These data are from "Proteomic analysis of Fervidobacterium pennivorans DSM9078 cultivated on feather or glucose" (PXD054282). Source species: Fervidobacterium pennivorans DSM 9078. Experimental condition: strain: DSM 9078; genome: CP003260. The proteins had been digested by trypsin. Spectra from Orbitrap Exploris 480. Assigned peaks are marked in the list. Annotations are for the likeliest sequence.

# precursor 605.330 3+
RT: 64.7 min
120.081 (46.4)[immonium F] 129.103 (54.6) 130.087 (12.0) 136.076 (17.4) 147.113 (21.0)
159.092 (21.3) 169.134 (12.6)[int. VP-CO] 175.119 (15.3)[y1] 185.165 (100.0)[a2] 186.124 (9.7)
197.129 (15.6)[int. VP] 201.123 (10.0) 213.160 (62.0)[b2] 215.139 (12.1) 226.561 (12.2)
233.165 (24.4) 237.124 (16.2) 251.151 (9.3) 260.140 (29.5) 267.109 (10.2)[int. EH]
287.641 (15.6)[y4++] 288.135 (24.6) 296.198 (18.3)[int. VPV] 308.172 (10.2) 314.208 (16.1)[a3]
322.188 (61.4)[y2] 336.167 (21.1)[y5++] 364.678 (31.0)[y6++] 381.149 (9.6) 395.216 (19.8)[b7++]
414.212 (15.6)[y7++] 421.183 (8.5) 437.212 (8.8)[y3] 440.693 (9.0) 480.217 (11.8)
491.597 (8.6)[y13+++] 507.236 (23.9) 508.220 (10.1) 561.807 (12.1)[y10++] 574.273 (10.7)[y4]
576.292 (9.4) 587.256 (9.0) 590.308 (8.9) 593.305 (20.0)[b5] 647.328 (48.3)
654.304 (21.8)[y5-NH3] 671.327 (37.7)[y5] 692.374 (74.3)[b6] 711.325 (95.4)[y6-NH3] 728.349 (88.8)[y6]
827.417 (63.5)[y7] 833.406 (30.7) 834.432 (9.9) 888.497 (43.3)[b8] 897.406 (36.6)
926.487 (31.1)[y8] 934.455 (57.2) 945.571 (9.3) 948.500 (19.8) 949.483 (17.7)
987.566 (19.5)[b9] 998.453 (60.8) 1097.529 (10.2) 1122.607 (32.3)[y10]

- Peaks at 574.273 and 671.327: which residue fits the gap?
  Difference 97.054, in line with proline (P) (residue mass 97.053).

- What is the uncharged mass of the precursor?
  Neutral mass: 1812.968 Da; formula: (m/z − 1.00728) × 3.

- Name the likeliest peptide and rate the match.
  LVEHNVPVVVGPHDFR - firm